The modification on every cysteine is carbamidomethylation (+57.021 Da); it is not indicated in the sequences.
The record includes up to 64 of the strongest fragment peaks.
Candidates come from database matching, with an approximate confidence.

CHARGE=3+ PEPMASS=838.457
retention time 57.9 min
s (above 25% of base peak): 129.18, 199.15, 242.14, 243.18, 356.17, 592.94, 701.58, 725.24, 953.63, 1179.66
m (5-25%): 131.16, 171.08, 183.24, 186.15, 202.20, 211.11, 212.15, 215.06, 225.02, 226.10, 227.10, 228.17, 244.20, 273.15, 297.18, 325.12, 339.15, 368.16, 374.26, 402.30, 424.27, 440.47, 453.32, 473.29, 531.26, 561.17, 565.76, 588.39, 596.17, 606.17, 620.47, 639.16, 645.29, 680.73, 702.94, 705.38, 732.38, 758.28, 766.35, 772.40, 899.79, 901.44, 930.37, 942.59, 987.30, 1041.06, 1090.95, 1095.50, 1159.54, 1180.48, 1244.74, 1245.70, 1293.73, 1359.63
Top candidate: VVVNKDSTVIVDGGGTAEAIADRVK
Est. probability: 0.99
Next best: none
PTMs: none
Share of listed intensity explained: 34%
Bond coverage: 10 of 24
Protein: Chaperonin GroEL 1 (groEL1, A0QSS4)
Species: Mycolicibacterium smegmatis
Precursor neutral mass: 2512.349 Da
Residues whose order the peaks leave open: V3-D6, S7-V9, I10-V11, G13-A17, A21-D22, R23-K25
Peak annotations: y1-H2O (129.18), a2 (171.08), b2 (199.15), y2-H2O (228.17), y3 (402.30), y5 (588.39), y19^3+ (620.47), y14^2+ (680.73), y6 (701.58), b7-NH3 (725.24), y7 (772.40), y8 (901.44), y19^2+ (930.37), b9 (942.59), y13 (1244.74), y13 isotope (1245.70), y14 (1359.63)

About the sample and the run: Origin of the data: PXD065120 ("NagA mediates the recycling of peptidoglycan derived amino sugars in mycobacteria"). Material from Mycolicibacterium smegmatis was analysed. Sample conditions: material: whole cells; medium: Middlebrook 7H9; time: mid-exponential phase (OD600 0.8); genotype: wild type. The digestion used trypsin. Instrument for these spectra: Orbitrap Fusion. Fragments were measured at unit resolution, so match them within 0.5 m/z.